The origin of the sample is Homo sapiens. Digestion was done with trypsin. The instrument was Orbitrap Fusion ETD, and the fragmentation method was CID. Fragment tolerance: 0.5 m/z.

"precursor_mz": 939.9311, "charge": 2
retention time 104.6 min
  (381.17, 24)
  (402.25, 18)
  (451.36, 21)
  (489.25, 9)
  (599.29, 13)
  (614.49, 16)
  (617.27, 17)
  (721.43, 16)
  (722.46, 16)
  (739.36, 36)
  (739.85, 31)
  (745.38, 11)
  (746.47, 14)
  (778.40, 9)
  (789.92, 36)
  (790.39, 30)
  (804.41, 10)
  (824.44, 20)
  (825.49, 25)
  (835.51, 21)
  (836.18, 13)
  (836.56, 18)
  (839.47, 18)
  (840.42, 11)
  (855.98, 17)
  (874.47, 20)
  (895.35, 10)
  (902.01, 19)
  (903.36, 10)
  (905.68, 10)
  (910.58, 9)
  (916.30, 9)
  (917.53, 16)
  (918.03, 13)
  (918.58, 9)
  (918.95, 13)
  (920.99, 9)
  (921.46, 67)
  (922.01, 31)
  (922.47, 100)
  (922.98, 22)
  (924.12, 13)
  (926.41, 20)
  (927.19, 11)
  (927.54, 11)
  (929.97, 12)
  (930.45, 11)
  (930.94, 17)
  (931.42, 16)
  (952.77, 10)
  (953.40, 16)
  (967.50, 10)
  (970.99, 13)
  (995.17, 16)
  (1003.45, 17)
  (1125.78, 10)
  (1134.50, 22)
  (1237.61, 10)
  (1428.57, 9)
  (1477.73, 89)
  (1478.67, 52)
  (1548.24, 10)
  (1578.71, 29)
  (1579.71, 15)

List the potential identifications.
NSVTPDMMEEMYK(itraq8)
Estimated confidence: 0.99

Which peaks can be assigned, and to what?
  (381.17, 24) ?
  (402.25, 18) b4
  (451.36, 21) y1
  (489.25, 9) ?
  (599.29, 13) ?
  (614.49, 16) y2
  (617.27, 17) ?
  (721.43, 16) ?
  (722.46, 16) ?
  (739.36, 36) y9(2+)
  (739.85, 31) ?
  (745.38, 11) b7 or y3
  (746.47, 14) ?
  (778.40, 9) ?
  (789.92, 36) y10(2+)
  (790.39, 30) ?
  (804.41, 10) ?
  (824.44, 20) ?
  (825.49, 25) ?
  (835.51, 21) ?
  (836.18, 13) ?
  (836.56, 18) ?
  (839.47, 18) y11(2+)
  (840.42, 11) ?
  (855.98, 17) ?
  (874.47, 20) y4
  (895.35, 10) ?
  (902.01, 19) ?
  (903.36, 10) ?
  (905.68, 10) ?
  (910.58, 9) ?
  (916.30, 9) ?
  (917.53, 16) ?
  (918.03, 13) ?
  (918.58, 9) ?
  (918.95, 13) ?
  (920.99, 9) ?
  (921.46, 67) ?
  (922.01, 31) ?
  (922.47, 100) ?
  (922.98, 22) ?
  (924.12, 13) ?
  (926.41, 20) ?
  (927.19, 11) ?
  (927.54, 11) ?
  (929.97, 12) ?
  (930.45, 11) ?
  (930.94, 17) prec-H2O(2+)
  (931.42, 16) ?
  (952.77, 10) ?
  (953.40, 16) ?
  (967.50, 10) ?
  (970.99, 13) ?
  (995.17, 16) ?
  (1003.45, 17) y5
  (1125.78, 10) ?
  (1134.50, 22) b10 or y6
  (1237.61, 10) ?
  (1428.57, 9) b12
  (1477.73, 89) y9
  (1478.67, 52) y9 M+1
  (1548.24, 10) ?
  (1578.71, 29) y10
  (1579.71, 15) y10 M+1

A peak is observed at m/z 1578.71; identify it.
For m/z 1578.71, the assignment is y10: the last 10 residues (TPDMMEEMYK), charge 1+.

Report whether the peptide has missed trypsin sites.
Count: 0.

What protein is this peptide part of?
Large ribosomal subunit protein uL18 (RPL5, P46777), residues 229 to 241.